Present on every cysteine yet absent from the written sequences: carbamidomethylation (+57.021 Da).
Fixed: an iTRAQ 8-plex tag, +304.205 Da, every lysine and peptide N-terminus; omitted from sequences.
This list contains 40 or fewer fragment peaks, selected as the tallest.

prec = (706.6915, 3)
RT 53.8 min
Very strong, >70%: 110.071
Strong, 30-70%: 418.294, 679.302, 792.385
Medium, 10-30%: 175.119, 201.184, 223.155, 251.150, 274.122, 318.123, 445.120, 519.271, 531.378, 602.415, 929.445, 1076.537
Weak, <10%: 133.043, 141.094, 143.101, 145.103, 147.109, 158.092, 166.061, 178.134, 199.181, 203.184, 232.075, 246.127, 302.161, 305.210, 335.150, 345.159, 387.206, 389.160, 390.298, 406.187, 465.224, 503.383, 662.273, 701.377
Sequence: LLAEDDDLHLCLACR - 0.99
Modified residues: only the fixed ones
Monoisotopic mass: 2117.0552 Da
Precursor mass error: -1.2 ppm
Matched intensity: 87%
Bond coverage: 11 of 14
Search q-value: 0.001
Stretches of unproven order: E4-D7
What each peak is:
ion	m/z
y1	175.119
y2	335.150
y3	406.187
y4	519.271
y5	679.302
y6	792.385
y7	929.445
y7(2+)	465.224
b1	418.294
b2	531.378
b3	602.415
b7	1076.537
y1-NH3	158.092
y2-NH3	318.123
y3-NH3	389.160
y5-NH3	662.273
a1	390.298
a2	503.383
int. LH-CO	223.155
int. AC	232.075
int. LC-CO	246.127
int. LH	251.150
int. LC	274.122
int. CLA	345.159
int. LCL	387.206
Imm-H	110.071
Imm-C(cam)	133.043
whole tag	305.210

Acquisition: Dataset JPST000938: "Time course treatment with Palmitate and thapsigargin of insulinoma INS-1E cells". Species sampled: Rattus rattus. The sample: material: INS-1E insulinoma cells; strain: INS-1E. Digestion enzyme: trypsin. Tandem mass spectra were obtained on LTQ Orbitrap Velos by means of HCD fragmentation.